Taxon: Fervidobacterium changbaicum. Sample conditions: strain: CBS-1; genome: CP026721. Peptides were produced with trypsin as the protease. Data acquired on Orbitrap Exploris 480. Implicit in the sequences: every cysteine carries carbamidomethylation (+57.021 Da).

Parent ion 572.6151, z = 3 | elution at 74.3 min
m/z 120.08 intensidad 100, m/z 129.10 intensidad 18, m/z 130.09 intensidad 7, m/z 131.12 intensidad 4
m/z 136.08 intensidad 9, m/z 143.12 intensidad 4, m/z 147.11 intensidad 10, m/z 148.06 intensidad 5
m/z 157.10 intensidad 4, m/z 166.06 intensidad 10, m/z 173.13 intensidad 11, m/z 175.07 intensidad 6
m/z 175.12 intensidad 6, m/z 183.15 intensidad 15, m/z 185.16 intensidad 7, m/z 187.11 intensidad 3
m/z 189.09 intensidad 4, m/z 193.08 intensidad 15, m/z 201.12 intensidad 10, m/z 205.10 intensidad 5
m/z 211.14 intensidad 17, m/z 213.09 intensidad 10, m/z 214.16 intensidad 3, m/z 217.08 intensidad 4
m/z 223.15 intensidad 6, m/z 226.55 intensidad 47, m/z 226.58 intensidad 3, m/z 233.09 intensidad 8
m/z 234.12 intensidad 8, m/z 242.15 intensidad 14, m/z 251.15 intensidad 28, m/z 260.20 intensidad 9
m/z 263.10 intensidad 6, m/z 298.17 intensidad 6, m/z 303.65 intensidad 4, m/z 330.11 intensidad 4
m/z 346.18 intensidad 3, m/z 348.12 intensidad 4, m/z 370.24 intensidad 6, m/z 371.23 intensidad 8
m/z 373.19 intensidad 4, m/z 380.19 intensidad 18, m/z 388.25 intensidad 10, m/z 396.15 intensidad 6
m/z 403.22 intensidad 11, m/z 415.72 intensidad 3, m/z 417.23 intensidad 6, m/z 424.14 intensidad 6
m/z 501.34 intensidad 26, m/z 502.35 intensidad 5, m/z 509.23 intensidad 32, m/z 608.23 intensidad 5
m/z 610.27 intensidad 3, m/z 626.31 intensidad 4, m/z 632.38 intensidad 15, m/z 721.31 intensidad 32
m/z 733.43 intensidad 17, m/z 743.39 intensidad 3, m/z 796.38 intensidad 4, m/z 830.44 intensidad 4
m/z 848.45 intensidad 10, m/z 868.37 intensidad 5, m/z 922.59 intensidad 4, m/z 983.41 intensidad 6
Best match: IHEEPDFDTMLQLK
Posterior probability: 99%
Modifications: none
Molecular formula: C76H118N18O25S
Monoisotopic mass: 1714.8236 Da
Precursor mass error: -0.1 ppm
Explained intensity: 65%
Protein: Ribonuclease R (rnr, A0AAE5XC99)
Organism: Fervidobacterium changbaicum
Measured neutral mass: 1714.823 Da
Order not fixed by the main ion series: I1-H2
Peak identities:
m/z 120.08 intensidad 100 <Imm-F>, m/z 129.10 intensidad 18 <y1-H2O>, m/z 130.09 intensidad 7 <y1-NH3>, m/z 131.12 intensidad 4 <unknown>
m/z 136.08 intensidad 9 <unknown>, m/z 143.12 intensidad 4 <unknown>, m/z 147.11 intensidad 10 <y1>, m/z 148.06 intensidad 5 <unknown>
m/z 157.10 intensidad 4 <unknown>, m/z 166.06 intensidad 10 <unknown>, m/z 173.13 intensidad 11 <unknown>, m/z 175.07 intensidad 6 <unknown>
m/z 175.12 intensidad 6 <unknown>, m/z 183.15 intensidad 15 <unknown>, m/z 185.16 intensidad 7 <unknown>, m/z 187.11 intensidad 3 <unknown>
m/z 189.09 intensidad 4 <DT-CO internal>, m/z 193.08 intensidad 15 <unknown>, m/z 201.12 intensidad 10 <unknown>, m/z 205.10 intensidad 5 <TM-CO internal>
m/z 211.14 intensidad 17 <unknown>, m/z 213.09 intensidad 10 <PD internal>, m/z 214.16 intensidad 3 <LQ-CO internal>, m/z 217.08 intensidad 4 <DT internal>
m/z 223.15 intensidad 6 <a2>, m/z 226.55 intensidad 47 <unknown>, m/z 226.58 intensidad 3 <unknown>, m/z 233.09 intensidad 8 <TM internal>
m/z 234.12 intensidad 8 <unknown>, m/z 242.15 intensidad 14 <LQ internal>, m/z 251.15 intensidad 28 <b2>, m/z 260.20 intensidad 9 <y2>
m/z 263.10 intensidad 6 <DF internal>, m/z 298.17 intensidad 6 <unknown>, m/z 303.65 intensidad 4 <b5²⁺>, m/z 330.11 intensidad 4 <DTM-H2O internal>
m/z 346.18 intensidad 3 <TML internal>, m/z 348.12 intensidad 4 <DTM internal>, m/z 370.24 intensidad 6 <y3-H2O>, m/z 371.23 intensidad 8 <y3-NH3>
m/z 373.19 intensidad 4 <MLQ internal>, m/z 380.19 intensidad 18 <b3>, m/z 388.25 intensidad 10 <y3>, m/z 396.15 intensidad 6 <HEE internal>
m/z 403.22 intensidad 11 <unknown>, m/z 415.72 intensidad 3 <y7-H2O²⁺>, m/z 417.23 intensidad 6 <unknown>, m/z 424.14 intensidad 6 <unknown>
m/z 501.34 intensidad 26 <y4>, m/z 502.35 intensidad 5 <unknown>, m/z 509.23 intensidad 32 <b4>, m/z 608.23 intensidad 5 <unknown>
m/z 610.27 intensidad 3 <unknown>, m/z 626.31 intensidad 4 <unknown>, m/z 632.38 intensidad 15 <y5>, m/z 721.31 intensidad 32 <b6>
m/z 733.43 intensidad 17 <y6>, m/z 743.39 intensidad 3 <unknown>, m/z 796.38 intensidad 4 <unknown>, m/z 830.44 intensidad 4 <y7-H2O>
m/z 848.45 intensidad 10 <y7>, m/z 868.37 intensidad 5 <b7>, m/z 922.59 intensidad 4 <unknown>, m/z 983.41 intensidad 6 <b8>